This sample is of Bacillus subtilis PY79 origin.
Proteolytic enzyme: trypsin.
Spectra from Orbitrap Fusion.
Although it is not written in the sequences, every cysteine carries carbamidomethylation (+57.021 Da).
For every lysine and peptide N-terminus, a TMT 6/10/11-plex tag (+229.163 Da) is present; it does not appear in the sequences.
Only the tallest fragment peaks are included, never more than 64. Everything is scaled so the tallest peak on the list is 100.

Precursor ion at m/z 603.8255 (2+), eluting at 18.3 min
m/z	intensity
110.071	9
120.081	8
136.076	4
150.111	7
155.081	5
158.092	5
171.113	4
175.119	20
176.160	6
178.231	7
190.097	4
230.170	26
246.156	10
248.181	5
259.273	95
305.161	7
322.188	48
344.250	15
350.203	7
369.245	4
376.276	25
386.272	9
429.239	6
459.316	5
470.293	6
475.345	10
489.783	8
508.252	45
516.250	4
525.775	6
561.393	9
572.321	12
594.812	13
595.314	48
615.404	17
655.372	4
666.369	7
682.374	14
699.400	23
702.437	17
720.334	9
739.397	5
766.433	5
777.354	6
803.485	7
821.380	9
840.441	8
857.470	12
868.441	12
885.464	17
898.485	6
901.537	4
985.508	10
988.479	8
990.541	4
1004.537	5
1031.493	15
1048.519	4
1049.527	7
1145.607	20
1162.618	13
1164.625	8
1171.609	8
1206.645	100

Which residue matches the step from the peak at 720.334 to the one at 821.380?
For a gap of 101.046, the match is threonine (T), with residue mass 101.048.

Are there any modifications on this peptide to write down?
None to report.

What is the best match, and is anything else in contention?
  RTPDGEFR (99%)

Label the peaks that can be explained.
y1 175.119 | y2 322.188 | y4 508.252 | y6 720.334 | y7 821.380 | b1 386.272 | b4 699.400 | b4^2+ 350.203 | b6 885.464 | y1-NH3 158.092 | y2-NH3 305.161 | b2-NH3 470.293 | b4-NH3 682.374 | b5-NH3 739.397 | b6-NH3 868.441 | a6 857.470 | precursor-NH3^2+ 595.314 | precursor 1206.645 | immonium F 120.081 | tag ion 230.170

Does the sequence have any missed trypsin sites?
Yes, 1; the enzyme did not cut after R1.

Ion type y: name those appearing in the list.
y1, y2, y4, y6 and y7.